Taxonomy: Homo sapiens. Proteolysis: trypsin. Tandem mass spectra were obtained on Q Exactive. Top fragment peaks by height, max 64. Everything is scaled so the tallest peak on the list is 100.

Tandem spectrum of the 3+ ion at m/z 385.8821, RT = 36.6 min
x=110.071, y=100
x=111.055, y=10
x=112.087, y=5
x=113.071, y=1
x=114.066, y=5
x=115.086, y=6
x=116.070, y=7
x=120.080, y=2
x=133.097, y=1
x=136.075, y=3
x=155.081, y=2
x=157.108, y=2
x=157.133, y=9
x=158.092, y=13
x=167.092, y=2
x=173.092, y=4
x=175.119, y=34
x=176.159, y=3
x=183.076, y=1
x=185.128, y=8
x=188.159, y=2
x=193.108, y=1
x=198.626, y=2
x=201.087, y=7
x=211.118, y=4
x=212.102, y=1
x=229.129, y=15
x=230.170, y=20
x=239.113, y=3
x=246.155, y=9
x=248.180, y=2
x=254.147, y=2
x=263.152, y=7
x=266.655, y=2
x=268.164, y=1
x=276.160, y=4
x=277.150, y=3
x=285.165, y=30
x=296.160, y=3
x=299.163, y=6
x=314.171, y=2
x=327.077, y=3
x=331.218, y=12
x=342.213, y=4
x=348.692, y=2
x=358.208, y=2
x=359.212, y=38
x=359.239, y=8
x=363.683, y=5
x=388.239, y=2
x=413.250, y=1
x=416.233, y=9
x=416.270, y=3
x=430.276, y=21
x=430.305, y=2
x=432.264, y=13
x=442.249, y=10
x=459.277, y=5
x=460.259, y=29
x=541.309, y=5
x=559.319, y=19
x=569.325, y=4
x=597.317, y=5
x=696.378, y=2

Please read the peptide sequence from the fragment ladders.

In neutral form, the 3+ precursor at m/z 385.8821 has a mass of 1154.624 Da.

Starting from water plus a proton (19.018), the y series reads from the C-terminus:
y1 175.119: +156.101 = R
y2 246.155: +71.036 = A
y3 359.239: +113.084 = L/I
y4 430.276: +71.037 = A
y5 559.319: +129.043 = E
y6 696.378: +137.059 = H
Delta (MH+ - last y): 459.25 = a gap that may be E + T, or M + V, after taking off the terminal +229.16 (this step gives no order)

The b series goes from the N-terminus, and its starting value is a proton (1.007):
b1 359.212: +358.205 = E with the terminal +229.16
b2 460.259: +101.047 = T
b3 597.317: +137.058 = H

Peptide match [TMT6plex]-ETHEALAR; calc. mass 1154.625 Da. Note that the steps do not separate L from I.

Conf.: very high
Matched peaks:
110.071,imm H
112.087,imm R-17
157.108,y1-18
157.133,internal AL-28
158.092,y1-17
173.092,internal EA-28
175.119,y1
183.076,internal EA-18
185.128,internal AL
201.087,internal EA
211.118,internal TH-28
229.129,y2-17
230.170,tag ion
239.113,internal TH
246.155,y2
296.160,internal EAL-18
299.163,b3^2
314.171,internal EAL
331.218,a1
342.213,y3-17
348.692,y6^2
359.212,b1
359.239,y3
363.683,b4^2
413.250,y4-17
430.276,y4
432.264,a2
442.249,b2-18
460.259,b2
541.309,y5-18
559.319,y5
569.325,a3
597.317,b3
696.378,y6